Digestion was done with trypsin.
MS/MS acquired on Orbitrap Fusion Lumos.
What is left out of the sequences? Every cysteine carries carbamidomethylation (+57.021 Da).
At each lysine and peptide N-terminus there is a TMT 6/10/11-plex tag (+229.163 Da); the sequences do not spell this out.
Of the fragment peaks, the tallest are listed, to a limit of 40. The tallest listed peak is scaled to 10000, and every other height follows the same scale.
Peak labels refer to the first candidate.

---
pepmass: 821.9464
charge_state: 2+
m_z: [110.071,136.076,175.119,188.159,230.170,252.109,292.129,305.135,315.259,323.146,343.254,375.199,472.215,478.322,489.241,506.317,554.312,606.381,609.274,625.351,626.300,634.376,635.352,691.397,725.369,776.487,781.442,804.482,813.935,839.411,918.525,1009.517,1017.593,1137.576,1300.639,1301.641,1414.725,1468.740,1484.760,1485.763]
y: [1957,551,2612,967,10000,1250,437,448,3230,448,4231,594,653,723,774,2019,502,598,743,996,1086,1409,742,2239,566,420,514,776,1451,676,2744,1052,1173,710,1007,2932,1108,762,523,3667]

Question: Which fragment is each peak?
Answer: 110.07 [immonium H], 136.08 [immonium Y], 175.12 [y1], 230.17 [cleaved tag], 252.11 [HN internal], 292.13 [YQ internal], 315.26 [a1], 323.15 [HNA internal], 343.25 [b1], 375.20 [y3], 472.22 [y4-NH3], 478.32 [a2], 489.24 [y4], 506.32 [b2], 606.38 [a3], 609.27 [y5-NH3], 626.30 [y5], 634.38 [b3], 691.40 [b4], 725.37 [y6], 776.49 [a5], 804.48 [b5], 839.41 [y7], 918.53 [b6], 1009.52 [y9], 1017.59 [b7], 1137.58 [y10], 1300.64 [y11]

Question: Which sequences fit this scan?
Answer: LYQGINVHNAER, confident, 99%

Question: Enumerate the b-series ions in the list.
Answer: b1, b2, b3, b4, b5, b6 and b7.

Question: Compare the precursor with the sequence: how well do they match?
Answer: The error is -0.5 ppm relative to the theoretical m/z of 821.9468.

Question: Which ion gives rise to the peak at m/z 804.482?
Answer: m/z 804.482: b5, the first 5 residues (LYQGI), charge 1+.